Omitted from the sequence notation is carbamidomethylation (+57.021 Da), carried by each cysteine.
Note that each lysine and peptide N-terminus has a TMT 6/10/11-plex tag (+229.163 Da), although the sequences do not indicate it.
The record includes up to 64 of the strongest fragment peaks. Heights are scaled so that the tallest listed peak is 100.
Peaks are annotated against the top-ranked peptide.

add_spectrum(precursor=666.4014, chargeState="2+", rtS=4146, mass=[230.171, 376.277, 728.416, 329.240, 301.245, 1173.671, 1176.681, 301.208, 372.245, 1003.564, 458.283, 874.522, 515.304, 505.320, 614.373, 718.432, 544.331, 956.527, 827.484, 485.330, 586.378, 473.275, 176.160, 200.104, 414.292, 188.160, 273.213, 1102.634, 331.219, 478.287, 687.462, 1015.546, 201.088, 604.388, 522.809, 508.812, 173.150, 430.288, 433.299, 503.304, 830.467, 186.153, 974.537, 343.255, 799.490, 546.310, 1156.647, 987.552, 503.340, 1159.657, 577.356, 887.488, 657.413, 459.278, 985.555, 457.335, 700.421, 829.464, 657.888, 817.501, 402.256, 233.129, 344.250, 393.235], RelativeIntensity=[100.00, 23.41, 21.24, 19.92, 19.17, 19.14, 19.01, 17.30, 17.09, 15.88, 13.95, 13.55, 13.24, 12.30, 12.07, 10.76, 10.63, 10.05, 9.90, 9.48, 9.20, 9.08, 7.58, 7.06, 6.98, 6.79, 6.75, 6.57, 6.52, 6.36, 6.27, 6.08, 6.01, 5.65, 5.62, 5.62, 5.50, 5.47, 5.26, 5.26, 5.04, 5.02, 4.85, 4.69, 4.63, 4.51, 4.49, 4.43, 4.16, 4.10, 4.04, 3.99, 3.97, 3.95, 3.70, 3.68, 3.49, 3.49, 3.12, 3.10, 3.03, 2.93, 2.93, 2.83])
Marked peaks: y1 (376.277), y2 (505.320), y3 (604.388), y4 (718.432), y5 (817.501), y6 (874.522), y7 (1003.564), b1 (329.240), b2 (458.283), b3 (515.304), b4 (614.373), b5 (728.416), b6 (827.484), b7 (956.527), y3-H2O (586.378), y4-H2O (700.421), y5-H2O (799.490), y7-H2O (985.555), a1 (301.245), a2 (430.288), parent-NH3 2+ (657.888), tag ion (230.171)
Proposed peptide: VEGVNVEK (confidence 99%)
Precursor mass error: +1.5 ppm
Intensity explained: 55%
Residues whose order the peaks leave open: none

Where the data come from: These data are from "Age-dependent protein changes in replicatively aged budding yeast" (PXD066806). Species: Saccharomyces cerevisiae. Sample details: strain: BY4743 (diploid); material: isolated nuclei. The enzyme used for digestion was trypsin. The measurements were made on Q Exactive.